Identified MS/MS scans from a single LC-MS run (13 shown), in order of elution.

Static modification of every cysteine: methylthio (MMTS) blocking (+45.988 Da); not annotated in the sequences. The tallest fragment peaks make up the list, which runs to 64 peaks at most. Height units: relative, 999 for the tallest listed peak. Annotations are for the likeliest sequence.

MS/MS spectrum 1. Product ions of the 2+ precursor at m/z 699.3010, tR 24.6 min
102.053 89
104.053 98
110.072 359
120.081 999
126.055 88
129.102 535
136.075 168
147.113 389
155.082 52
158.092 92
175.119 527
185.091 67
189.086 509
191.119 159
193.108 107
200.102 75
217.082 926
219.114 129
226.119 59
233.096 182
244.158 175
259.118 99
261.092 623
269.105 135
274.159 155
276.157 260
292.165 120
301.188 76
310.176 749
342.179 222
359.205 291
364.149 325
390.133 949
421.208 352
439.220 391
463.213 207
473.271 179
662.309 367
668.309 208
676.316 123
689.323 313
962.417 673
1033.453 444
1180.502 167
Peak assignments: y1 = 147.113, y4 = 463.213, y6 = 662.309, y9 = 962.417, y10 = 1033.453, b2 = 217.082, b3 = 364.149, y1-18 = 129.102, a2 = 189.086, Imm-E = 102.053, Imm-F = 120.081
Possible identities: {"SEFAGNEAQNSDK via the M+1 peak": "99%"}
Precursor neutral mass: 1396.587 Da (M+1 peak)

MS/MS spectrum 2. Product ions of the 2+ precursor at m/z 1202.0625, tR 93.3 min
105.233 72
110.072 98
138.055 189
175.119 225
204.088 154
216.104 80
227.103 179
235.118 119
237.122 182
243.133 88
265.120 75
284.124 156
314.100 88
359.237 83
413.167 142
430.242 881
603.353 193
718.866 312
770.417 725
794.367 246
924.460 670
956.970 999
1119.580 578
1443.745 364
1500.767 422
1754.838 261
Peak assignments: y1 = 175.119, y3 = 359.237, y7 = 770.417, y10 = 1119.580, y13 = 1443.745, y14 = 1500.767, y18^2 = 956.970, b3-18 = 314.100, internal-PE = 227.103, internal-PGE = 284.124, internal-PGEE = 413.167
Possible identities: {"DESGTPGEEGPQVFTTPEGQALR via the M+1 peak": "90%"}
Precursor neutral mass: 2402.110 Da (M+1 peak)

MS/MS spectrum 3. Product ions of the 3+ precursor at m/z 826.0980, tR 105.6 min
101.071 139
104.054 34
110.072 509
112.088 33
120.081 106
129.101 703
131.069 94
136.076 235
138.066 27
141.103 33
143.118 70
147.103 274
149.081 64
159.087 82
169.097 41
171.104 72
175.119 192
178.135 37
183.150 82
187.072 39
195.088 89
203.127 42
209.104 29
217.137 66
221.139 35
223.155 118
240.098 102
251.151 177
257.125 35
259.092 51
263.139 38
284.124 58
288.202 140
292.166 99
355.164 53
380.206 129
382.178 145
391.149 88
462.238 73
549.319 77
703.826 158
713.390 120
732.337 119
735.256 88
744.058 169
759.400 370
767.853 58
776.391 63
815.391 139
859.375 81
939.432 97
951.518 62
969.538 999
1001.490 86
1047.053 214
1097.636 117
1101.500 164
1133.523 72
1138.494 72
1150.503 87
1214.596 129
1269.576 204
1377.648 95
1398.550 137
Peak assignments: y1 = 175.119, y2 = 288.202, y7 = 759.400, y7^2 = 380.206, y9 = 969.538, y10 = 1097.636, y10^2 = 549.319, y18^2 = 1047.053, y19^3 = 744.058, b7 = 859.375, b9 = 1101.500, b10 = 1214.596, b11 = 1377.648, y9-18 = 951.518, a2 = 217.137, internal-GE = 187.072, internal-HG = 195.088, internal-LH-28 = 223.155, internal-LH = 251.151, internal-YK = 292.166, Imm-Q = 101.071, Imm-M = 104.054, Imm-H = 110.072, Imm-R-17 = 112.088, Imm-Y = 136.076
Possible identities: {"MLHGEQYLELYKPLPTSGELR via the M+2 peak": "90%"}
Precursor neutral mass: 2475.272 Da (M+2 peak)

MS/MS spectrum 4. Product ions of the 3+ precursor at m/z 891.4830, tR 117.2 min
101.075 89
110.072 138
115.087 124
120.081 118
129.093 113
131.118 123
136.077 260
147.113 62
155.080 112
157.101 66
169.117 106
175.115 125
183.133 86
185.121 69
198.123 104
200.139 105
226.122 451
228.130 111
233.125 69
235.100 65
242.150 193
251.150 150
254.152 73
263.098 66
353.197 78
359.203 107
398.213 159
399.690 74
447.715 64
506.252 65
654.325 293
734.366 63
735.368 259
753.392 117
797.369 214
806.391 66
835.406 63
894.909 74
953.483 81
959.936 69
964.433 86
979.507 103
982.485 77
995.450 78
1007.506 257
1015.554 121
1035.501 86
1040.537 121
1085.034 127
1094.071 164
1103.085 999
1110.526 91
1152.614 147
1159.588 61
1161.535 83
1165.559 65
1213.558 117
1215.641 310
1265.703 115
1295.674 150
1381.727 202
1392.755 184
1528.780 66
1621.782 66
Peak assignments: y3 = 359.203, y9 = 1015.554, y10 = 1152.614, y11 = 1265.703, y20^2 = 1103.085, y22^2 = 1215.641, b2 = 242.150, y20-18^2 = 1094.071, Imm-H = 110.072
Possible identities: {"LQPQPSSAQLEQVLHTNSLLQPSR via the M+1 peak": "90%"}
Precursor neutral mass: 2671.427 Da (M+1 peak)

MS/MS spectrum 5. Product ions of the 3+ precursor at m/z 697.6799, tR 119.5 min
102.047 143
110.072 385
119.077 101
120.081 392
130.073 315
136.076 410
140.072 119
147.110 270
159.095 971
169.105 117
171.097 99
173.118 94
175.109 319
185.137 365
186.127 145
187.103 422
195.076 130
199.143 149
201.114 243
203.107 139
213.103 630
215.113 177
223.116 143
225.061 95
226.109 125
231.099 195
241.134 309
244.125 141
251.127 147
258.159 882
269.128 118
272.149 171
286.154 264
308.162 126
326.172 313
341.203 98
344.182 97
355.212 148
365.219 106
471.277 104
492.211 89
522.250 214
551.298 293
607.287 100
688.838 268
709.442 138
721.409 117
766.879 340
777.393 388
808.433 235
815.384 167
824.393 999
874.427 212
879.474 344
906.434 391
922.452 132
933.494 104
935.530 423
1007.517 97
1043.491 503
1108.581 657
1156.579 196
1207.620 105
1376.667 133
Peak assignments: y5 = 607.287, y7 = 777.393, y8 = 906.434, y9 = 1043.491, y9^2 = 522.250, y10 = 1156.579, y12 = 1376.667, y12^2 = 688.838, y14^2 = 766.879, y15^2 = 824.393, b2 = 231.099, b3 = 344.182, y2-18 = 286.154, y15-18^2 = 815.384, b3-18 = 326.172, Imm-H = 110.072, Imm-Y = 136.076
Possible identities: {"ETLVN[Deamidated]GVGYLHEGLTAMER via the M+1 peak": "90%"}
Precursor neutral mass: 2090.018 Da (M+1 peak)

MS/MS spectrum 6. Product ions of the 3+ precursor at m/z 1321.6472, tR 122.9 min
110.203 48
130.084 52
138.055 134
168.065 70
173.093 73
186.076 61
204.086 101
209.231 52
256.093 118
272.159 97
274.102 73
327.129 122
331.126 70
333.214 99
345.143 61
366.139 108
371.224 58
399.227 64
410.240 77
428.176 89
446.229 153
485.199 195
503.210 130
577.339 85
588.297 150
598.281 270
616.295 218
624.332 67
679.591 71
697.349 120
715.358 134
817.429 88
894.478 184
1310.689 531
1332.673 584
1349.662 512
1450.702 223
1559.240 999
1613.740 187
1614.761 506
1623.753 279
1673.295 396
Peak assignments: y3 = 333.214, y5 = 577.339, y8 = 894.478, y12 = 1349.662, y13 = 1450.702, y29^2 = 1559.240, y30^2 = 1623.753, y31^2 = 1673.295, b3 = 274.102, b4 = 345.143, b6 = 503.210, b7 = 616.295, b8 = 715.358, y1-17 = 130.084, y12-17 = 1332.673, y30-18^2 = 1614.761, b3-18 = 256.093, b4-18 = 327.129, b5-18 = 428.176, b6-18 = 485.199, b7-18 = 598.281, b8-18 = 697.349, a7 = 588.297, internal-TA = 173.093, internal-TGI = 272.159, internal-GDGT = 331.126, internal-PVNV = 410.240, internal-PVNVVD = 624.332
Possible identities: {"GDTATGIVEPVNVVDNGDGTHTVVYTPTQEGPYMISVK via the M+2 peak": "90%"}
Precursor neutral mass: 3961.920 Da (M+2 peak)

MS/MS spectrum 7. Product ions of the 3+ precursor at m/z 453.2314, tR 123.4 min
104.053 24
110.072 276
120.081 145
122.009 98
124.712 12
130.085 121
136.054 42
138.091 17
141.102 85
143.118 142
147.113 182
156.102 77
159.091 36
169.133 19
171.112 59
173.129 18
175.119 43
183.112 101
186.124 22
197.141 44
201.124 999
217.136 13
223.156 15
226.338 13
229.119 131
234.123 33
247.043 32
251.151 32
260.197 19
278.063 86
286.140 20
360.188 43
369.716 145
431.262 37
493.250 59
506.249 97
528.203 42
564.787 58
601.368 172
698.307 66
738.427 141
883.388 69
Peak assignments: y1 = 147.113, y4 = 431.262, y6 = 601.368, y7 = 738.427, y7^2 = 369.716, y11^2 = 564.787, b2 = 229.119, y1-17 = 130.085, a2 = 201.124, internal-GL-28 = 143.118, internal-GL = 171.112, internal-IH-28 = 223.156, internal-IH = 251.151, internal-AGC = 278.063, Imm-H = 110.072
Possible identities: {"DLAGCIHGLANVK via the M+1 peak": "85%"}
Precursor neutral mass: 1356.672 Da (M+1 peak)

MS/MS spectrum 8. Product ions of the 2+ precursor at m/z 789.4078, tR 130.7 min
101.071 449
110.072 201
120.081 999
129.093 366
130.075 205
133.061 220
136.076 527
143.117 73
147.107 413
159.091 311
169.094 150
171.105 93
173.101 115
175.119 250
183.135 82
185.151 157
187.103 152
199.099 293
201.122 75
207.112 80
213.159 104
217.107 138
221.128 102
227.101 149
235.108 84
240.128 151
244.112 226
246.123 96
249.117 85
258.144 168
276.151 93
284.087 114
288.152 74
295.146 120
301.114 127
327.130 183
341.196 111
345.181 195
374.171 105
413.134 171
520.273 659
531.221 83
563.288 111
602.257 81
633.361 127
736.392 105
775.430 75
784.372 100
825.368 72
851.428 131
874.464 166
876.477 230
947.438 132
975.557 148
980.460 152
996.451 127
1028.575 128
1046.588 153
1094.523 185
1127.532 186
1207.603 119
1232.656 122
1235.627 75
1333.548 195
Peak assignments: y2 = 276.151, y4 = 520.273, y5 = 633.361, y7 = 775.430, y8 = 876.477, y9 = 975.557, y10 = 1046.588, y11 = 1232.656, b4 = 531.221, b5 = 602.257, y2-18 = 258.144, y10-18 = 1028.575, b3-18 = 327.130, b7-18 = 784.372, internal-PFE = 374.171, Imm-Q = 101.071, Imm-F = 120.081, Imm-W = 159.091
Possible identities: {"DTQWAVTAALPFEK via the M+1 peak": "99%"}
Precursor neutral mass: 1576.801 Da (M+1 peak)

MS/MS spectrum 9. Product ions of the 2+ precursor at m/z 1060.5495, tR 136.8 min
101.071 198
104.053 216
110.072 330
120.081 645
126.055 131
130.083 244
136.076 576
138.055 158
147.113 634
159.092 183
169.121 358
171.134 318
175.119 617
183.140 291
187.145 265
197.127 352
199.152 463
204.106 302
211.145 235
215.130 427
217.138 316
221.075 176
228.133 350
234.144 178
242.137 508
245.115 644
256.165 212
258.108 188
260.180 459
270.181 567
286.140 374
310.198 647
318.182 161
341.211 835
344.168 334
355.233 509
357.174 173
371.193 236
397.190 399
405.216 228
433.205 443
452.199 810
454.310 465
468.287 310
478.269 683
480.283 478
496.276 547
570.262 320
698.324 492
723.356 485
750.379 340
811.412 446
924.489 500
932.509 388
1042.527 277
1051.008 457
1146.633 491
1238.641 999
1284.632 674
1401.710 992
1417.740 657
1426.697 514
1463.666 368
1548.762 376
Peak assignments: y1 = 175.119, y3 = 433.205, y4 = 570.262, y5 = 698.324, y6 = 811.412, y7 = 924.489, y10 = 1238.641, y11 = 1401.710, y12 = 1548.762, b2-18 = 197.127, a2 = 187.145, internal-IIQ = 355.233, internal-LEN = 357.174, Imm-Q = 101.071, Imm-H = 110.072, Imm-F = 120.081, Imm-Y = 136.076
Possible identities: {"LTLENFYSNLIIQHEER via the M+1 peak": "98%"}
Precursor neutral mass: 2119.084 Da (M+1 peak)

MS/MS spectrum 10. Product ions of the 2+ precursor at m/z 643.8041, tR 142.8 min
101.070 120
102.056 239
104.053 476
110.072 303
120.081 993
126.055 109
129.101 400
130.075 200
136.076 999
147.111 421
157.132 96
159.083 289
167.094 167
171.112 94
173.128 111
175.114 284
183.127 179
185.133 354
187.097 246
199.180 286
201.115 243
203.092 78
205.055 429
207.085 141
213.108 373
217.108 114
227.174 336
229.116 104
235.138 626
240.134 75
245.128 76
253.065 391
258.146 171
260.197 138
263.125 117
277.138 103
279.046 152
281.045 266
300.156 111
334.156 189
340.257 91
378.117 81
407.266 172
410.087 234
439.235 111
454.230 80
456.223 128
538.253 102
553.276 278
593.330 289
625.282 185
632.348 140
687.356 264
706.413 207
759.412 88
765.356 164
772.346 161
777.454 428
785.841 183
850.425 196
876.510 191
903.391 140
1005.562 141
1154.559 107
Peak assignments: y1 = 147.111, y2 = 260.197, y3 = 407.266, y5 = 593.330, y6 = 706.413, y7 = 777.454, y9 = 1005.562, y10 = 1154.559, b2 = 281.045, b3 = 410.087, y1-18 = 129.101, internal-EVA = 300.156, internal-CEV = 378.117, Imm-E = 102.056, Imm-M = 104.053, Imm-F = 120.081
Possible identities: {"MCEVALGEFLK via the M+1 peak": "99%"}
Precursor neutral mass: 1285.594 Da (M+1 peak)

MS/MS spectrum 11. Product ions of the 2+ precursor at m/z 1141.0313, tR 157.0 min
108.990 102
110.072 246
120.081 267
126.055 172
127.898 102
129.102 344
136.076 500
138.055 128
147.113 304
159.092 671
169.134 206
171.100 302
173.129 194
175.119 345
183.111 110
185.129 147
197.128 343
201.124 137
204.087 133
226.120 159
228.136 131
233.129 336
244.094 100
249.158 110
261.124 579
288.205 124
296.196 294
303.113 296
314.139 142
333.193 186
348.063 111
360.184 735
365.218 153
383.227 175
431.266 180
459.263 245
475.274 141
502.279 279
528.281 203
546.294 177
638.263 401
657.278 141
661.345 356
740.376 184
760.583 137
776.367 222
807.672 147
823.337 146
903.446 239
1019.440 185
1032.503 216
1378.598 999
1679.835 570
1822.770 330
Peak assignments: y1 = 147.113, y2 = 333.193, y4 = 475.274, y5 = 661.345, y6 = 776.367, y8 = 1019.440, y11 = 1378.598, y15 = 1822.770, b2 = 261.124, b4 = 459.263, b5 = 546.294, b8 = 903.446, y1-18 = 129.102, b5-18 = 528.281, a2 = 233.129, a4 = 431.266, internal-PV-28 = 169.134, internal-SI-28 = 173.129, internal-SI-18 = 183.111, internal-PV = 197.128, internal-SI = 201.124, internal-DQ = 244.094, internal-PVV = 296.196, internal-PVVS = 383.227, Imm-F = 120.081, Imm-Y = 136.076, Imm-W = 159.092
Possible identities: {"YPVVSIEDPFDQDDWAAWK": "99%"}
Error: +4.6 ppm
Precursor neutral mass: 2280.048 Da
Peptide ends: one end was not made by the enzyme

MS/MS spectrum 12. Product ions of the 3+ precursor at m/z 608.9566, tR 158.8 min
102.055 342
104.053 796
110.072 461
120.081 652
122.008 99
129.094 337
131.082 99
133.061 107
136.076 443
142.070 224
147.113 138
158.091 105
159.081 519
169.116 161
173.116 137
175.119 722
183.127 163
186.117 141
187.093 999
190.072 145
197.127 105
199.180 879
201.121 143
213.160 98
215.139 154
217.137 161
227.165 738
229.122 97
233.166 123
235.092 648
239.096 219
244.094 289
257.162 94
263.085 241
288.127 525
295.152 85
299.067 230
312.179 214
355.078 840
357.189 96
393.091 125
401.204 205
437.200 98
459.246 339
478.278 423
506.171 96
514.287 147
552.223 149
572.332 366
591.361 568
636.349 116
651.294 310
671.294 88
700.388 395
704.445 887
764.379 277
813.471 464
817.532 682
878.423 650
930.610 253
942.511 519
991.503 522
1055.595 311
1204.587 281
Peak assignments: y1 = 175.119, y2 = 312.179, y3 = 459.246, y4 = 572.332, y5 = 700.388, y6 = 813.471, y7 = 942.511, y8 = 1055.595, y9 = 1204.587, b2 = 263.085, y1-17 = 158.091, y2-17 = 295.152, a2 = 235.092, internal-DQC = 393.091, internal-LDQC = 506.171, Imm-E = 102.055, Imm-M = 104.053, Imm-H = 110.072, Imm-F = 120.081
Possible identities: {"MMLDQCLELQLFHR via the M+2 peak": "99%"}
Precursor neutral mass: 1823.848 Da (M+2 peak)

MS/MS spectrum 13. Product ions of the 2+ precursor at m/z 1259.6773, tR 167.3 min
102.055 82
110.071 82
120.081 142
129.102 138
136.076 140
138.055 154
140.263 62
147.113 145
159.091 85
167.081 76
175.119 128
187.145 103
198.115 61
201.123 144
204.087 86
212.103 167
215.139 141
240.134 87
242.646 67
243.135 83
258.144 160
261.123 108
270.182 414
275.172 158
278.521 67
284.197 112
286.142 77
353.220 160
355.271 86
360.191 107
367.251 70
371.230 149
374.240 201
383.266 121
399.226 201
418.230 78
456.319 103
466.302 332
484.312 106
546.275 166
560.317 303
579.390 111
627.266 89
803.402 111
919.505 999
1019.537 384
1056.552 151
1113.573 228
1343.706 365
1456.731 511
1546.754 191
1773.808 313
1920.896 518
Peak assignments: y1 = 147.113, y2 = 275.172, y3 = 374.240, y4 = 560.317, y7 = 919.505, y8 = 1056.552, y9 = 1113.573, y12 = 1456.731, b3 = 270.182, b4 = 383.266, b5 = 484.312, y2-17 = 258.144, b5-18 = 466.302, b6-18 = 579.390, a2 = 129.102, a4 = 355.271, a5 = 456.319, internal-LT-28 = 187.145, internal-LS = 201.123, internal-LT = 215.139, internal-EL = 243.135, internal-PY = 261.123, internal-GIL = 284.197, internal-PYV = 360.191, Imm-E = 102.055, Imm-H = 110.071, Imm-Y = 136.076, Imm-W = 159.091
Possible identities: {"VGILTLSDYVTELGHPYVWVQK via the M+1 peak": "99%"}
Precursor neutral mass: 2517.340 Da (M+1 peak)

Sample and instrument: This one is from Gallus gallus. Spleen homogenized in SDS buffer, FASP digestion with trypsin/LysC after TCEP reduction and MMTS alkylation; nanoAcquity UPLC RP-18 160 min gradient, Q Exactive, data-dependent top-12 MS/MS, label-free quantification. The sample: strain: specific-pathogen-free White Leghorn; material: spleen; time: 4 days post-infection. Digestion protease: trypsin. Mass spectrometer used: Q Exactive.